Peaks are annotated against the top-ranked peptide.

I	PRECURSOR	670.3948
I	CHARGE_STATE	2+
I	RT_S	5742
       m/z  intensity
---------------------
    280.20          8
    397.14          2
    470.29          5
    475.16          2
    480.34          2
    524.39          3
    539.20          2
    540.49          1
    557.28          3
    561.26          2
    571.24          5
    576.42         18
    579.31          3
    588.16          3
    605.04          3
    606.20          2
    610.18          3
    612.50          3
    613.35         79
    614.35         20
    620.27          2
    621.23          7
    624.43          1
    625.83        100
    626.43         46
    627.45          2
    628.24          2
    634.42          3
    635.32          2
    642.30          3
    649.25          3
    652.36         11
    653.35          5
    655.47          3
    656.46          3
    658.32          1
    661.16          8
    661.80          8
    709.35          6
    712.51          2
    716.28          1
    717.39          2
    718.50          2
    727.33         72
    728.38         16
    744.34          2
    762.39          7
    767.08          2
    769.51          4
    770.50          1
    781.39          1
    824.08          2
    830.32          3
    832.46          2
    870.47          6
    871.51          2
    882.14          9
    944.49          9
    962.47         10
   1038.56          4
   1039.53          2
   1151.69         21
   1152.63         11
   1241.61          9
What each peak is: 613.35 y_6 | 712.51 y_7 | 769.51 y_8 | 870.47 y_9 | 470.29 b_5 | 571.24 b_6 | 628.24 b_7 | 727.33 b_8 | 1038.56 b_11 | 1151.69 b_12 | 709.35 b_8-H2O | 614.35 y_6 isotope | 728.38 b_8 isotope | 770.50 y_8 isotope | 871.51 y_9 isotope | 1039.53 b_11 isotope | 1152.63 b_12 isotope
Interpretation: LAADVTGVPTLLVA [confident]
Modified residues: none | Elemental formula: C61H106N14O19 | Share of listed intensity explained: 44% | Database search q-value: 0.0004 | Protein: Isocitrate lyase (aceA, P0A9G6) | Organism: Escherichia coli | Residues the ladder does not order: L1-V5, P9-L11, V13-A14

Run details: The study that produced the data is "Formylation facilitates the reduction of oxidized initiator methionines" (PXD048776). Biological source: Escherichia coli. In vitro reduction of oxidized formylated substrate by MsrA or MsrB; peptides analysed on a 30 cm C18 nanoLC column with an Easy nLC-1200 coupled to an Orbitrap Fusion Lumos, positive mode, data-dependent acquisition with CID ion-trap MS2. Sample details: method: C18 nanoLC, Orbitrap Fusion Lumos, positive mode, DDA CID. enzyme=trypsin. Frag. method: CID. Expect fragment mass errors of up to 0.5 m/z.